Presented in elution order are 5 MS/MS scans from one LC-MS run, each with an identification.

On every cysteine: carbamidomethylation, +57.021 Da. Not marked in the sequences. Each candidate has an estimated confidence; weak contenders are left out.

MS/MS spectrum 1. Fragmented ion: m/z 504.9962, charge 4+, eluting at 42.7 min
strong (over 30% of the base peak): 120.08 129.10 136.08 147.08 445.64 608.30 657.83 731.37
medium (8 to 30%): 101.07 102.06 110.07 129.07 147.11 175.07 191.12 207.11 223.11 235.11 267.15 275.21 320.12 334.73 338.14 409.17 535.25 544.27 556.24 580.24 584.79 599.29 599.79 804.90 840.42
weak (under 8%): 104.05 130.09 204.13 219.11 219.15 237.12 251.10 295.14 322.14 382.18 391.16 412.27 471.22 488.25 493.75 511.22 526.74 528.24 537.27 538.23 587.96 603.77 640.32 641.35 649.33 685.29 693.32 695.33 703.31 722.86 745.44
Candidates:
1) SSYAFFVQTCREEHKK - 99%
Peaks accounted for:
m/z 101.07: immonium Q
m/z 102.06: immonium E
m/z 110.07: immonium H
m/z 120.08: immonium F
m/z 129.10: y1-H2O
m/z 130.09: y1-NH3
m/z 136.08: immonium Y
m/z 147.08: a2
m/z 147.11: y1
m/z 175.07: b2
m/z 191.12: int(AF-CO)
m/z 207.11: int(YA-CO)
m/z 219.11: int(AF)
m/z 223.11: int(SY-CO)
m/z 235.11: int(YA)
m/z 251.10: int(SY)
m/z 267.15: int(FF-CO)
m/z 275.21: y2
m/z 295.14: int(FF)
m/z 320.12: b3-H2O
m/z 322.14: int(SYA)
m/z 338.14: b3
m/z 382.18: int(YAF)
m/z 391.16: b4-H2O
m/z 409.17: b4
m/z 412.27: y3
m/z 493.75: y7 2+
m/z 528.24: a5
m/z 538.23: b5-H2O
m/z 544.27: y8 2+
m/z 556.24: b5
m/z 599.29: y9-H2O 2+
m/z 599.79: y9-NH3 2+
m/z 608.30: y9 2+
m/z 657.83: y10 2+
m/z 685.29: b6-H2O
m/z 703.31: b6
m/z 722.86: y11-NH3 2+
m/z 731.37: y11 2+
m/z 804.90: y12 2+
m/z 840.42: y13 2+

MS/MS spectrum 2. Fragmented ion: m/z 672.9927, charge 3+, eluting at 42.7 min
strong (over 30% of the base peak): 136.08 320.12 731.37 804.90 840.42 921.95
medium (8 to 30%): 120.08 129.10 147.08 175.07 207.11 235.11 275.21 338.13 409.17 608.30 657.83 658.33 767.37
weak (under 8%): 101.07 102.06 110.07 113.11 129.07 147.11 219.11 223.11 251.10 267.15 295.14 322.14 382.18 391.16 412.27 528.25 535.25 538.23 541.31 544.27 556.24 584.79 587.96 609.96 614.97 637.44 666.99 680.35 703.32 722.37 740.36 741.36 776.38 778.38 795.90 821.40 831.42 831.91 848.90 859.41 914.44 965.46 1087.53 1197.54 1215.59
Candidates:
1) SSYAFFVQTCREEHKK - 99%
Peaks accounted for:
m/z 101.07: immonium Q
m/z 102.06: immonium E
m/z 110.07: immonium H
m/z 120.08: immonium F
m/z 129.10: y1-H2O
m/z 136.08: immonium Y
m/z 147.08: a2
m/z 147.11: y1
m/z 175.07: b2
m/z 207.11: int(YA-CO)
m/z 219.11: int(AF)
m/z 223.11: int(SY-CO)
m/z 235.11: int(YA)
m/z 251.10: int(SY)
m/z 267.15: int(FF-CO)
m/z 275.21: y2
m/z 295.14: int(FF)
m/z 320.12: b3-H2O
m/z 322.14: int(SYA)
m/z 338.13: b3
m/z 382.18: int(YAF)
m/z 391.16: b4-H2O
m/z 409.17: b4
m/z 412.27: y3
m/z 528.25: a5
m/z 538.23: b5-H2O
m/z 541.31: y4
m/z 544.27: y8 2+
m/z 556.24: b5
m/z 608.30: y9 2+
m/z 614.97: y14 3+
m/z 657.83: y10 2+
m/z 658.33: y10 2+ isotope
m/z 666.99: precursor-H2O 3+
m/z 722.37: y11-H2O 2+
m/z 731.37: y11 2+
m/z 795.90: y12-H2O 2+
m/z 804.90: y12 2+
m/z 831.42: y13-H2O 2+
m/z 831.91: y13-NH3 2+
m/z 840.42: y13 2+
m/z 921.95: y14 2+
m/z 965.46: y15 2+
m/z 1087.53: y8
m/z 1215.59: y9

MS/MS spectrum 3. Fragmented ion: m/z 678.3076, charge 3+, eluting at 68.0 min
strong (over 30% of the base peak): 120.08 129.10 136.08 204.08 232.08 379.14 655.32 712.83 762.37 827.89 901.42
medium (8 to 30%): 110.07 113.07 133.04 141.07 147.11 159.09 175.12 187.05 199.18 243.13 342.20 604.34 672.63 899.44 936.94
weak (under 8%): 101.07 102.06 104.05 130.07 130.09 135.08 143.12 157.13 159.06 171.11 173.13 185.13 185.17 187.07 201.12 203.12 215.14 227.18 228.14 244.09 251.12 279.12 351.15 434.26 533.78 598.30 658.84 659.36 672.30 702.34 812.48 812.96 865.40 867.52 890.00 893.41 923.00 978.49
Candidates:
1) CAFMVDNEAIYDICRR - 99%
Peaks accounted for:
m/z 102.06: immonium E
m/z 104.05: immonium M
m/z 120.08: immonium F
m/z 133.04: a1
m/z 136.08: immonium Y
m/z 157.13: int(AI-CO)
m/z 175.12: y1
m/z 185.13: int(AI)
m/z 204.08: a2
m/z 232.08: b2
m/z 244.09: int(NE)
m/z 251.12: int(FM-CO)
m/z 279.12: int(FM)
m/z 351.15: a3
m/z 379.14: b3
m/z 533.78: y8 2+
m/z 598.30: y9 2+
m/z 604.34: y4
m/z 655.32: y10 2+
m/z 672.30: precursor-H2O 3+
m/z 672.63: precursor-NH3 3+
m/z 702.34: y5-NH3
m/z 712.83: y11 2+
m/z 762.37: y12 2+
m/z 827.89: y13 2+
m/z 865.40: y6-NH3
m/z 901.42: y14 2+
m/z 936.94: y15 2+
m/z 978.49: y7-NH3

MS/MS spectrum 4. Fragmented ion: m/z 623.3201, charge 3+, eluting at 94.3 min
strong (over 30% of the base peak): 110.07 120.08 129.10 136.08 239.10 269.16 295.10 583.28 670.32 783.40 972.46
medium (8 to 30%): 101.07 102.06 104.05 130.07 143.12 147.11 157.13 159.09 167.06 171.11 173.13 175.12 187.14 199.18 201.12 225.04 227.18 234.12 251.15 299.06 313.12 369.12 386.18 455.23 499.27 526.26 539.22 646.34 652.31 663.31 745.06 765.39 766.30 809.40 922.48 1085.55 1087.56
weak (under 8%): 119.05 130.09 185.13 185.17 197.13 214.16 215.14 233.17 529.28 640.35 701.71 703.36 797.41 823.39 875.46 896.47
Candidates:
1) TFHIFYYLLSGAGEHL - 99%
Peaks accounted for:
m/z 102.06: immonium E
m/z 110.07: immonium H
m/z 120.08: immonium F
m/z 136.08: immonium Y
m/z 173.13: int(LS-CO)
m/z 199.18: int(LL-CO)
m/z 201.12: int(LS)
m/z 227.18: int(LL)
m/z 251.15: y2-H2O
m/z 269.16: y2
m/z 386.18: b3
m/z 455.23: y4
m/z 499.27: b4
m/z 526.26: y5
m/z 583.28: y6
m/z 646.34: b5
m/z 652.31: y7-H2O
m/z 670.32: y7
m/z 765.39: y8-H2O
m/z 783.40: y8
m/z 809.40: b6
m/z 972.46: b7
m/z 1085.55: b8

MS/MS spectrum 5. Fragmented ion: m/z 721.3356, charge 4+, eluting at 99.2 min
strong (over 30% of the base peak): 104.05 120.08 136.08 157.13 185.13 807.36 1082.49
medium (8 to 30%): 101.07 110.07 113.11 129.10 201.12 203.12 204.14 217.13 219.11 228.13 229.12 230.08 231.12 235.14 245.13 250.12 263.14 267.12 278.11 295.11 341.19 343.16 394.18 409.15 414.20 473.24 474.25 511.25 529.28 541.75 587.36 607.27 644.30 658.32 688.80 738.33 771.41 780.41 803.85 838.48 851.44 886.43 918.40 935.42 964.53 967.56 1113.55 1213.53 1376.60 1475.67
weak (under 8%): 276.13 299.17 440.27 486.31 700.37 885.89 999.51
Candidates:
1) AINDPFIDLNYMVYMFQYDSTHGK - 99%
Peaks accounted for:
m/z 101.07: immonium Q
m/z 104.05: immonium M
m/z 110.07: immonium H
m/z 120.08: immonium F
m/z 129.10: y1-H2O
m/z 136.08: immonium Y
m/z 157.13: a2
m/z 185.13: b2
m/z 201.12: int(ID-CO)
m/z 203.12: int(MV-CO)
m/z 204.14: y2
m/z 217.13: int(PF-CO)
m/z 228.13: int(IN)
m/z 229.12: int(ID)
m/z 230.08: int(ND)
m/z 231.12: int(MV)
m/z 235.14: int(VY-CO)
m/z 245.13: int(PF)
m/z 250.12: int(NY-CO)
m/z 263.14: int(VY)
m/z 267.12: int(YM-CO)
m/z 276.13: int(FQ)
m/z 278.11: int(NY)
m/z 295.11: int(YM)
m/z 299.17: b3
m/z 341.19: y3
m/z 343.16: int(IND)
m/z 394.18: int(YMV)
m/z 409.15: int(NYM)
m/z 414.20: b4
m/z 473.24: int(DPFI)
m/z 511.25: b5
m/z 529.28: y5
m/z 541.75: y9 2+
m/z 607.27: y10 2+
m/z 644.30: y6
m/z 658.32: b6
m/z 688.80: y11 2+
m/z 700.37: int(PFIDLN)
m/z 738.33: y12 2+
m/z 771.41: b7
m/z 803.85: y13 2+
m/z 807.36: y7
m/z 886.43: b8
m/z 918.40: y8-NH3
m/z 935.42: y8
m/z 999.51: b9
m/z 1082.49: y9
m/z 1113.55: b10
m/z 1213.53: y10
m/z 1376.60: y11
m/z 1475.67: y12

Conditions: The sample was taken from Homo sapiens. Sample details: extract: K-GG peptide immunoprecipitation. Fragmentation method: HCD.